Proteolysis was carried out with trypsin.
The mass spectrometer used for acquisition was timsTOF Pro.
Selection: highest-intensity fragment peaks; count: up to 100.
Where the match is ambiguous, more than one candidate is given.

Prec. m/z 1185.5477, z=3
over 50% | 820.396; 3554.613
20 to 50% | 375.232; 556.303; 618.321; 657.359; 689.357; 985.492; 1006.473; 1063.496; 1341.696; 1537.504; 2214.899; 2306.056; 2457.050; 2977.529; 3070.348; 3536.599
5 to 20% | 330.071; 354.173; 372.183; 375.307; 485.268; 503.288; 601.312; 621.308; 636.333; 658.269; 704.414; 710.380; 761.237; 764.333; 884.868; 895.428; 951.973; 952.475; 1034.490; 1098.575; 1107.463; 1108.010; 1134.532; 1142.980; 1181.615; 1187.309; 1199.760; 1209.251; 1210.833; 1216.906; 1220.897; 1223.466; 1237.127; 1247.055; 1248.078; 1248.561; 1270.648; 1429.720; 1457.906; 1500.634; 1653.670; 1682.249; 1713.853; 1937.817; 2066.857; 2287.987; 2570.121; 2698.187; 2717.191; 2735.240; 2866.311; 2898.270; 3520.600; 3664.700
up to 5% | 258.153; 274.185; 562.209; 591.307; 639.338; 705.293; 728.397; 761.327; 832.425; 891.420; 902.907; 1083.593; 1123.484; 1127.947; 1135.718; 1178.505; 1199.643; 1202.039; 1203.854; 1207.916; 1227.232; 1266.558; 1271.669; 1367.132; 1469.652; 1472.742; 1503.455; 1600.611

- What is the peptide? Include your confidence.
  AAGATIATAEQLTAAFEDGLDQC(cam)DAGWMADQTVR (0.99)

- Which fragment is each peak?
  y2 (274.19); y3 (375.23); y4 (503.29); y5 (618.32); y6 (689.36); y7 (820.40); y8 (1006.47); y9 (1063.50); y10 (1134.53); y12 2+ (705.29); y17 (1937.82); y18 (2066.86); y19 2+ (1107.46); y20 2+ (1142.98); y21 2+ (1178.51); y22 (2457.05); y23 (2570.12); y24 (2698.19); y26 (2898.27); y28 (3070.35); b5 (372.18); b6 (485.27); b7 (556.30); b8 (657.36); b9 (728.40); b11 (985.49); b12 (1098.58); b13 (1199.64); b14 (1270.65); b15 (1341.70); b23 (2306.06); b27 (2735.24); b28 (2866.31); y16-H2O 2+ (902.91); b5-H2O (354.17); b8-H2O (639.34); b9-H2O (710.38); b13-H2O (1181.62); b27-H2O (2717.19); precursor (3554.61)

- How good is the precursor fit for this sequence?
  Error +3.5 ppm vs. calculated m/z 1185.5436.

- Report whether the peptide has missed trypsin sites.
  The peptide contains none.

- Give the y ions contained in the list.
  y2, y3, y4, y5, y6, y7, y8, y9, y10, y12, y17, y18, y19, y20, y21, y22, y23, y24, y26 and y28.

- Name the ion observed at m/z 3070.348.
  Identity of m/z 3070.348: y28 - the last 28 residues (ATAEQLTAAFEDGLDQCDAGWMADQTVR), charge 1+.